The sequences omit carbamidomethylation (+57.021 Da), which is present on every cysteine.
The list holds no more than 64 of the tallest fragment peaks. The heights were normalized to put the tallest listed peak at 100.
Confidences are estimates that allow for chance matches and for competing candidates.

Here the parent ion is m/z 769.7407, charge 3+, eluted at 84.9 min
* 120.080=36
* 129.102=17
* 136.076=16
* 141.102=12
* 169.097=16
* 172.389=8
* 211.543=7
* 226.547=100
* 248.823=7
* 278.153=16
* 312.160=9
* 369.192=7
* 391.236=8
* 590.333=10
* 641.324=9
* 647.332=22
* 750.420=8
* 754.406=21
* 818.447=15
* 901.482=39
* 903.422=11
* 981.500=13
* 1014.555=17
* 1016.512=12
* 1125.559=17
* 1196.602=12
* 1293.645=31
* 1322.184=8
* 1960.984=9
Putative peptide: SKNPDVLFIPAGSYGDAALIMK, 0.90
Modifications: none | Theoretical neutral mass: 2306.1981 Da | Error: +1.0 ppm | Cleavages seen: 10 of 21 | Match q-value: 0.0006 | Protein: Branched-chain amino acid ABC transporter substrate-binding protein (CBS1_07665, A0ABX5QSY0) | Location: 210-231 | Protein's organism: Fervidobacterium changbaicum
Fragment assignments:
120.080  F immonium
129.102  y1-H2O
136.076  Y immonium
141.102  internal PA-CO
169.097  internal PA
278.153  y2
312.160  b6-H2O²⁺
369.192  b7-NH3²⁺
391.236  y3
641.324  b6
647.332  y13²⁺
754.406  b7
818.447  y8
901.482  b8
981.500  y9
1014.555  b9
1125.559  y11
1196.602  y12
1293.645  y13
1960.984  y19-NH3

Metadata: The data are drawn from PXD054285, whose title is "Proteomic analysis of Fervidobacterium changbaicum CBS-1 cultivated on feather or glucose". The origin of the sample is Fervidobacterium changbaicum. Sample conditions: strain: CBS-1; genome: CP026721. Protein cleavage by trypsin. Acquisition instrument: Orbitrap Exploris 480.